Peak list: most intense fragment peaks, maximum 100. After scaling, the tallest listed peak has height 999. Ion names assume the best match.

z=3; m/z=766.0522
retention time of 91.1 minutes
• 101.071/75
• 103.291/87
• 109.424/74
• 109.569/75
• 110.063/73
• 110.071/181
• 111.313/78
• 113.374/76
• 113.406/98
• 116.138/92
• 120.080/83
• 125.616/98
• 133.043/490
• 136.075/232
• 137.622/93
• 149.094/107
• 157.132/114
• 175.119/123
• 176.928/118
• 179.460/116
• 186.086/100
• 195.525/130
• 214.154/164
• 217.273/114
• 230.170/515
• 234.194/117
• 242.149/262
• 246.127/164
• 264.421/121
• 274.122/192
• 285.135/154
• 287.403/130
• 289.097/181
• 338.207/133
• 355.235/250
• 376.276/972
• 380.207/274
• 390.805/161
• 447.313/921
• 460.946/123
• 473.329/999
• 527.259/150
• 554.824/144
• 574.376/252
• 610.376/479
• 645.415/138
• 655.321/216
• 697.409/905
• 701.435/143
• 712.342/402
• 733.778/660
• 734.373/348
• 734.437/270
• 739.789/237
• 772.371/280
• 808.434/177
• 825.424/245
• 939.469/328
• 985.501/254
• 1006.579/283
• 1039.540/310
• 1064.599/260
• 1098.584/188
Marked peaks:
101.071 immonium Q
110.071 immonium H
120.080 immonium F
133.043 immonium C(cam)
136.075 immonium Y
186.086 internal QG
230.170 intact tag
246.127 internal C(+57.02)L-28
274.122 internal C(+57.02)L
285.135 b2
289.097 internal C(+57.02)Q
376.276 y1
380.207 b3-18
447.313 y2
527.259 b4
610.376 y3
655.321 b5
697.409 y4
712.342 b6
808.434 y5-17
825.424 b7
939.469 b8
985.501 y6
1098.584 y7
Possible identities:
- HFIEQGINVC(+57.02)LC(+57.02)QSYAK(+229.16), probability 0.99
Modified residues: carbamidomethylation on C10, carbamidomethylation on C12 and a TMT 6/10/11-plex tag on K17; Formula: C98[13C]4H159N26[15N]O29S2; Monoisotopic mass: 2295.1343 Da; Mass error: +0.2 ppm; Share of listed intensity explained: 51%; Cleavages seen: 12 of 16; From protein: Aspartate aminotransferase (GOT2, A0ABI7W0V2); Location: 220-236; Observed mass: 2295.135 Da; Order taken from the database: H1-F2, I3-E4, V9-C10, C12-Q13

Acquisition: The sample was prepared from Felis catus. Experimental condition: material: kidney medulla. Enzyme: trypsin. The mass spectrometer was Orbitrap Fusion Lumos.